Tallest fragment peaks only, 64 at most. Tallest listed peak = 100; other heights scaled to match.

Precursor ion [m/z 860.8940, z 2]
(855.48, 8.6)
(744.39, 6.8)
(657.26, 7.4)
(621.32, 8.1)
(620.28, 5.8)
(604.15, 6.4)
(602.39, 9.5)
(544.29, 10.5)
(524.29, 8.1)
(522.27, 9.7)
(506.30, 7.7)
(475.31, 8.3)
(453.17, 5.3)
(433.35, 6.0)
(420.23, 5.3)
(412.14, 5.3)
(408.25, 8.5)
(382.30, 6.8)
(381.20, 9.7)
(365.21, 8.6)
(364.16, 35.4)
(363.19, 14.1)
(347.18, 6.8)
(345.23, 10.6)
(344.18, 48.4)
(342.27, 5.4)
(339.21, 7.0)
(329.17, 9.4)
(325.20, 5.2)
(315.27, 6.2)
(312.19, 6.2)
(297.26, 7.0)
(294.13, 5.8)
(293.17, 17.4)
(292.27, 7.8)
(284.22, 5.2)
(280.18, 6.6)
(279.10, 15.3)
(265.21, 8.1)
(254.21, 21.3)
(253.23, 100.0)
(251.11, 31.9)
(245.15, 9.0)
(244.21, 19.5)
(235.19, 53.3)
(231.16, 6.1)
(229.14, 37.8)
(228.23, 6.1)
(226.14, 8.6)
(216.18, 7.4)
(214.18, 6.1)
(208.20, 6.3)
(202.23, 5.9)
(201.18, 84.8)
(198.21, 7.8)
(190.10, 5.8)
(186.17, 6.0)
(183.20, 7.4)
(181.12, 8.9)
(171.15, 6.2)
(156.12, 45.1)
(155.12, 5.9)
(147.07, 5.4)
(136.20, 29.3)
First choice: DIDYENVQSLYQPH
Match confidence: 0.99
Alternatives: nothing close
Modified residues: none
Mass error: -0.3 ppm
Intensity explained: 55%
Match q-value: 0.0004
From protein: Hexamerin 110 (Hex110, A0A7M6UMR7)
Species: Apis mellifera
Observed mass: 1719.773 Da
Stretches of unproven order: D1-I2, Y4-Q8
Marked peaks: 156.12 (y1); 253.23 (y2); 381.20 (y3); 544.29 (y4); 657.26 (y5); 744.39 (y6); 229.14 (b2); 344.18 (b3); 235.19 (y2-H2O); 363.19 (y3-H2O); 364.16 (y3-NH3); 855.48 (y7-NH3); 201.18 (a2); 136.20 (Y immonium); 365.21 (y3-NH3 isotope)

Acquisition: Sampled organism(s): Apis mellifera. Digestion was done with trypsin. The measurements used Orbitrap Exploris 240 as the mass spectrometer and HCD for fragmentation. Fragments were measured at unit resolution, so match them within 0.5 m/z.